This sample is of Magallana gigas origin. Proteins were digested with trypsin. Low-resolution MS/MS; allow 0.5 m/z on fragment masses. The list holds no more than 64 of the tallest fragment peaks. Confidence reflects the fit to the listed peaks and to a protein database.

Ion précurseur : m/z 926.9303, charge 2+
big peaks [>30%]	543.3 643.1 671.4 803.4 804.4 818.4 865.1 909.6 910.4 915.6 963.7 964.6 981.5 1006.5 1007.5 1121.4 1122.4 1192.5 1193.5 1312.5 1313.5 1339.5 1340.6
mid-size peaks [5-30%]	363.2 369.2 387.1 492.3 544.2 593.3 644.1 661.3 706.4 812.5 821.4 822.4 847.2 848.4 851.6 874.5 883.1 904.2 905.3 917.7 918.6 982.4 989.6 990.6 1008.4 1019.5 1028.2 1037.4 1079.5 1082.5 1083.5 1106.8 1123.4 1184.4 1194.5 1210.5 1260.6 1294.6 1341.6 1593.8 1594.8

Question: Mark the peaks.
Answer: 363.2 [y(3)+ +STR]; 492.3 [y(4)+ +E]; 593.3 [y(5)+ +T]; 706.4 [y(6)+ +L]; 821.4 [y(7)+ +D]; 1006.5 [y(9)+ +GQ]; 1121.4 [y(10)+ +D]; 1192.5 [y(11)+ +A]; 1339.5 [y(12)+ +F]; 661.3 [b(6)+]; 847.2 [b(8)+ +AD]; 1260.6 [b(12)+]; 917.7 [precursor-H2O++]; 822.4 [y(7)+ 13C]; 1007.5 [y(9)+ 13C]

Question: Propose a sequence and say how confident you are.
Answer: EAAEIFADGQDLTESTR
ID confidence: 99%
Also possible: none in contention

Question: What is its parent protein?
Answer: E3 ubiquitin-protein ligase MIB2 (CGI_10020677, K1RW92), residues 133 to 149; the same sequence is also encoded elsewhere (other genes: 3).